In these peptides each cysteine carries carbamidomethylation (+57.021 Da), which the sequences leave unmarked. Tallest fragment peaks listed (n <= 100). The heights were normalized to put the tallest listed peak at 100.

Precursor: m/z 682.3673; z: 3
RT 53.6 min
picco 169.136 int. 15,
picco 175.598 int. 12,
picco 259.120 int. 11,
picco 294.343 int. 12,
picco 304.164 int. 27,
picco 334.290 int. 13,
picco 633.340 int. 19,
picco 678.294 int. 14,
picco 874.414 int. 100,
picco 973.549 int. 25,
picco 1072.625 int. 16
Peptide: KNINYILNVVPVMQDER (prob. 0.90)
Bond coverage: 6 of 16
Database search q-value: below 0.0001
Order not fixed by the main ion series: K1-Y5, I6-N8, P11-V12, M13-D15, E16-R17
Matched peaks: y7 (874.414); y2 (304.164); b8 (973.549); b5 (633.340); b9 (1072.625); y5 (678.294)

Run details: The sample was digested using trypsin. Acquisition: HCD on Orbitrap Exploris 480.